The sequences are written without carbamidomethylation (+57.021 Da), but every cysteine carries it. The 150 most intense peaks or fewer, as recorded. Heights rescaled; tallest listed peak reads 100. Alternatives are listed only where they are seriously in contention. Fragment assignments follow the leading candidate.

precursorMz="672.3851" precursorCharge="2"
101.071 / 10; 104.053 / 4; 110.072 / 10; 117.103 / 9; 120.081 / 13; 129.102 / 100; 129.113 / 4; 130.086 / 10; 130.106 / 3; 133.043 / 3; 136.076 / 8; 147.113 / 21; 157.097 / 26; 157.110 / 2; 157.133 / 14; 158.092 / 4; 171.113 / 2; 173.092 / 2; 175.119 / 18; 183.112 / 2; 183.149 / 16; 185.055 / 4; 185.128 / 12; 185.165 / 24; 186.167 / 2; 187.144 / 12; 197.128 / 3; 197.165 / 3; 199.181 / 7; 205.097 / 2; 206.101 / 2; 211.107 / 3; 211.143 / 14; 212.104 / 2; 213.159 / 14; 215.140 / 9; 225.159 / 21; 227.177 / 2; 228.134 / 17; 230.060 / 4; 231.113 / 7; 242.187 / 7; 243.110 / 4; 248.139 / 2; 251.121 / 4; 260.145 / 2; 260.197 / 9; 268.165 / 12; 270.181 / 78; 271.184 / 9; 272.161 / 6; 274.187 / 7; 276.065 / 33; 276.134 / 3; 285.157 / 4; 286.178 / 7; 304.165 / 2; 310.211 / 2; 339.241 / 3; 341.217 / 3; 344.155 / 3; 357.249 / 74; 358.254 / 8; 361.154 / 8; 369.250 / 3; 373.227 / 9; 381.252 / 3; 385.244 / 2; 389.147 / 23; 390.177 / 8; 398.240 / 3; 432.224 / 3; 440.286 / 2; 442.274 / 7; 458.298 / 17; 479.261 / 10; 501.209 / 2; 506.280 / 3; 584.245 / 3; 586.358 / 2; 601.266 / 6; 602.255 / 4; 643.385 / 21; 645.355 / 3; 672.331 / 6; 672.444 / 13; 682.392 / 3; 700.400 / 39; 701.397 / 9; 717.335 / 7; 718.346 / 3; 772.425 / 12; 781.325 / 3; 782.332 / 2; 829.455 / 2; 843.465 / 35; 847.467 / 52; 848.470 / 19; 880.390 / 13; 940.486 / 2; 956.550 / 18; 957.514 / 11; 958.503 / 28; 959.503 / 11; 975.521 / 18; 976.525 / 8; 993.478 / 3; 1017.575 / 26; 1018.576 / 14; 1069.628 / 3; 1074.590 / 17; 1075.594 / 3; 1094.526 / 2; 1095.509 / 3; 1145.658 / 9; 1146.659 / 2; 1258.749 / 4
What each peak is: y1 = 147.11; y2 = 260.20; y3 = 357.25; y4 = 458.30; y5 = 586.36; y6 = 643.39; y7 = 700.40; y8 = 847.47; y9 = 975.52; y10 = 1074.59; b2 = 157.10; b3 = 270.18; b4 = 369.25; y1-NH3 = 130.09; y3-H2O = 339.24; y4-H2O = 440.29; y7-H2O = 682.39; y8-H2O = 829.46; y9-H2O = 957.51; y9-NH3 = 958.50; y9-H2O^2 = 479.26; a2 = 129.10; a3 = 242.19; int. PL-CO = 183.15; int. VI-CO = 185.17; int. FG = 205.10; int. PL = 211.14; int. VI = 213.16; int. VQ = 228.13; int. GGQ = 243.11; int. QF-CO = 248.14; int. QF = 276.13; int. IVQ = 341.22; int. GGQT = 344.16; int. QFGG = 390.18; int. VQFG = 432.22; immonium Q = 101.07; immonium F = 120.08; a2+i = 130.11; int. VI-CO+i = 186.17; b3+i = 271.18; y3+i = 358.25; y7+i = 701.40; y8+i = 848.47; y9-NH3+i = 959.50; y9+i = 976.53; y10+i = 1075.59
Likeliest peptide: GVIVQFGGQTPLK
Estimated confidence: very strong
Alternative assignments: none found
Share of listed intensity explained: 60% | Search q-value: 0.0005

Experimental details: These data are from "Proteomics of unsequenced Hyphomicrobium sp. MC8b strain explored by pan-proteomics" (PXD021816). Taxon: Hyphomicrobium sp. MC8b. The sample: strain: MC8b; material: cells; medium: mineral minimal medium; time: exponential phase; genome: PRJEB40967. Digested with trypsin. Analysis was carried out on Q Exactive HF.